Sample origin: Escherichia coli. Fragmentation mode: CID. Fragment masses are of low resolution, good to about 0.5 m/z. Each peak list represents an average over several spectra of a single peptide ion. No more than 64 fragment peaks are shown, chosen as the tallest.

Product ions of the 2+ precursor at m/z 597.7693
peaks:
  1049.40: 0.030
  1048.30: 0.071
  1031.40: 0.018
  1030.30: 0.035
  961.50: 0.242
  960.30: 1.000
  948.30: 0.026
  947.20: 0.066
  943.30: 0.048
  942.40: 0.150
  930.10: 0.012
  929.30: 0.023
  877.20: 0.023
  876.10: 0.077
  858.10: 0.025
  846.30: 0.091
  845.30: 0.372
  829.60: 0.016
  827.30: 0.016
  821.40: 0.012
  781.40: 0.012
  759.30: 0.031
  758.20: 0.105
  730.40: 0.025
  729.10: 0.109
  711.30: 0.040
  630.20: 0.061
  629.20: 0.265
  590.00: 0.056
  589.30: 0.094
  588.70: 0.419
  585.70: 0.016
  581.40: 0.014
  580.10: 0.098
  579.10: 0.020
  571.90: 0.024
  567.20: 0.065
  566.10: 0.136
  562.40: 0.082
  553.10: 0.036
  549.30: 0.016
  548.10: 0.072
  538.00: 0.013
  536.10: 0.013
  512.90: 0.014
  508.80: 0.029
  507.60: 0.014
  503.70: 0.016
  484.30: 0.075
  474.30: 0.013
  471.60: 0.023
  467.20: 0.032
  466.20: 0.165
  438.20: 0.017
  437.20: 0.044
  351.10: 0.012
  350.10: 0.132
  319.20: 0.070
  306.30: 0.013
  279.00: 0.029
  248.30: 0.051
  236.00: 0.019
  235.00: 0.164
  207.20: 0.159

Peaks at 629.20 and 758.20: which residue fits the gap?
Measured gap 129.00 versus residue mass 129.04: a match to glutamate (E).

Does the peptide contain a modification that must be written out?
Nope.

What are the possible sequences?
1) AYDSEYFATK (confidence 99%)

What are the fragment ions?
a2 (207.20), b2 (235.00), y3 (319.20), b3 (350.10), b3 13C (351.10), b4 (437.20), b4 13C (438.20), y4 (466.20), y4 13C (467.20), b5-H2O (548.10), y9^2+ (562.40), b5 (566.10), b5 13C (567.20), precursor-H2O^2+ (588.70), y5 (629.20), y5 13C (630.20), b6-H2O (711.30), b6 (729.10), y6 (758.20), y6 13C (759.30), y7 (845.30), y7 13C (846.30), b7-H2O (858.10), b7 (876.10), b7 13C (877.20), b8-H2O (929.30), y8-H2O (942.40), b8 (947.20), b8 13C (948.30), y8 (960.30), b9-H2O (1030.30), b9-H2O 13C (1031.40), b9 (1048.30), b9 13C (1049.40)

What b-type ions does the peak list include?
b2, b3, b4, b5, b6, b7, b8 and b9.

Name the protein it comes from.
Glycerol kinase (glpK, P0A6F3), residues 327 to 336.

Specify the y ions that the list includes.
y3, y4, y5, y6, y7, y8 and y9.

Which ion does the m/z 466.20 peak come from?
The signal at m/z 466.20 corresponds to y4, namely the last 4 residues (FATK), charge 1+.